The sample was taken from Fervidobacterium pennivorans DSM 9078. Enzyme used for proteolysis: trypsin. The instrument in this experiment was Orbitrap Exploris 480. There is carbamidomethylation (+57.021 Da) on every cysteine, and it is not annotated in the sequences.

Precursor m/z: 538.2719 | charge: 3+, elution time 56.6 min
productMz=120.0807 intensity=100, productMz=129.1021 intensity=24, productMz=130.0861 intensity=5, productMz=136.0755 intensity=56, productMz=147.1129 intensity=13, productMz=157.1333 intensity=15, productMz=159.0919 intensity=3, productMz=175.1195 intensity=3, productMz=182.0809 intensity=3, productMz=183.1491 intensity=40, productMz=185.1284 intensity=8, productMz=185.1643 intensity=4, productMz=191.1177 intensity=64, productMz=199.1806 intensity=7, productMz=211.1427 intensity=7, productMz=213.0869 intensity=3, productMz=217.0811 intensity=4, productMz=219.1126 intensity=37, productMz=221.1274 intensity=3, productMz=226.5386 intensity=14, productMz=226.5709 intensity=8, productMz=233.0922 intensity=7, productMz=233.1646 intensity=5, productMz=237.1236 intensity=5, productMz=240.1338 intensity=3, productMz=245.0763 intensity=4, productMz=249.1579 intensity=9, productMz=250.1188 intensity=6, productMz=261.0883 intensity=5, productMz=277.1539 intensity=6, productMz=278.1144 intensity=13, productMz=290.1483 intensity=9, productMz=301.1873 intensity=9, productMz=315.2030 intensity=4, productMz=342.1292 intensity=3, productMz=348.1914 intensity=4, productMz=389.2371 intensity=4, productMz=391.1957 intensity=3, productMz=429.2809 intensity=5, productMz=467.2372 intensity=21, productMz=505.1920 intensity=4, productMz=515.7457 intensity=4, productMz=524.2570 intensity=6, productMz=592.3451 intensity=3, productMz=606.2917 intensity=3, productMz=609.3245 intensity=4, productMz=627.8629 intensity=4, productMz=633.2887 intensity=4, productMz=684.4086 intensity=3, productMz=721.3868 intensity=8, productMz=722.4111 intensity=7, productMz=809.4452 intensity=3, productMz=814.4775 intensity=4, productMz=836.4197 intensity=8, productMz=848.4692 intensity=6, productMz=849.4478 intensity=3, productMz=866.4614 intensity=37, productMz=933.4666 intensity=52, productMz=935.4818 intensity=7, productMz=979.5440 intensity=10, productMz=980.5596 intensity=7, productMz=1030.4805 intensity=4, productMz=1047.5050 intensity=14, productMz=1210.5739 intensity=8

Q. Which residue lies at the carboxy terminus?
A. Lysine [K].

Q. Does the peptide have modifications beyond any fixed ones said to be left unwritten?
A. The answer is no.

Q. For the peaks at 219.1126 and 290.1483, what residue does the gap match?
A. The gap is 71.0357, which matches alanine (A), residue mass 71.0371.

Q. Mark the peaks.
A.
  147.11 y(1) +K
  301.19 y(3) +GP
  429.28 y(4) +K
  592.35 y(5) +Y
  721.39 y(6) +E
  836.42 y(7) +D
  933.47 y(8) +P
  467.24 y(8)^2
  1047.51 y(9) +N
  524.26 y(9)^2
  1210.57 y(10) +Y
  219.11 b(2) +AF
  290.15 b(3) +A
  129.10 y(1)-H2O
  130.09 y(1)-NH3
  1030.48 y(9)-NH3
  515.75 y(9)-NH3^2
  191.12 a(2)
  157.13 int(AL-CO)
  185.13 int(AL)
  213.09 int(PD)
  217.08 int(DE-CO)
  245.08 int(DE)
  249.16 int(LY-CO)
  250.12 int(YN-CO)
  277.15 int(LY)
  278.11 int(YN)
  342.13 int(PDE)
  348.19 int(ALY)
  391.20 int(LYN)
  505.19 int(PDEY)
  633.29 int(PDEYK)
  120.08 F immonium
  136.08 Y immonium

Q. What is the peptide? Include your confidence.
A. AFALYNPDEYKGPK
ID confidence: secure

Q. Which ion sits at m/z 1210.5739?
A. m/z 1210.5739 = y(10); the last 10 residues (YNPDEYKGPK), charge 1+.

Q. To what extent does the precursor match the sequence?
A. By calculation the m/z is 538.2717, which means an error of +0.3 ppm.